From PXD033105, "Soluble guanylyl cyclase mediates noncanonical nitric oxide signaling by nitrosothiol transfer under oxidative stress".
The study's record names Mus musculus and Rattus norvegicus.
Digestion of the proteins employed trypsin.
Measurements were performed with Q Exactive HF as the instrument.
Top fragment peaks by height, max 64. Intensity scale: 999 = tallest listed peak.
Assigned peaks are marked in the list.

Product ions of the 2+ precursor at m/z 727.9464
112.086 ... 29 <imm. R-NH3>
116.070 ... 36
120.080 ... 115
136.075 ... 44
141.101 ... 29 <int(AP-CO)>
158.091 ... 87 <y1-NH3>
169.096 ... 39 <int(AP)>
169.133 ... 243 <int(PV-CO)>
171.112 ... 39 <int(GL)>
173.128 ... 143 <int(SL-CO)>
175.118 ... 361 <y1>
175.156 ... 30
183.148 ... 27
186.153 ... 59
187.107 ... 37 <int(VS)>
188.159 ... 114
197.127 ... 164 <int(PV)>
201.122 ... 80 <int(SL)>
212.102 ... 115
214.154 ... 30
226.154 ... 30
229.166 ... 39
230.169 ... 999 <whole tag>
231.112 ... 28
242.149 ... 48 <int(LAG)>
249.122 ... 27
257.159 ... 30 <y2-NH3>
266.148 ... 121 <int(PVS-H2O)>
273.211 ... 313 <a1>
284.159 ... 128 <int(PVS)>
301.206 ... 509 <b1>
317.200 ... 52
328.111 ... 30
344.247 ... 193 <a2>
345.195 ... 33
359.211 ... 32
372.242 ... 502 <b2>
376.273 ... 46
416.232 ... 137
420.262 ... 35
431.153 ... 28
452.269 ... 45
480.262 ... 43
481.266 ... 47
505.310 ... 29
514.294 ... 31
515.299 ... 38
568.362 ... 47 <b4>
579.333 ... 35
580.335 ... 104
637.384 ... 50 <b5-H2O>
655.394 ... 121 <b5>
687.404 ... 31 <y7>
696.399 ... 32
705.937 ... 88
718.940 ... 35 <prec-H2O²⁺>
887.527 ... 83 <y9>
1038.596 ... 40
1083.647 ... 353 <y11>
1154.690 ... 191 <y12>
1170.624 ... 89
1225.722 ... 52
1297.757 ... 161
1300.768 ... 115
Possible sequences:
1. (+229.16)-AAPVSLAGLATVR, probability 0.99
Formula: C62[13C]4H116N17[15N]O18 | Calculated monoisotopic mass: 1453.8820 Da | Share of listed intensity explained: 71% | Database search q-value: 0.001 | Neutral mass: 1453.878 Da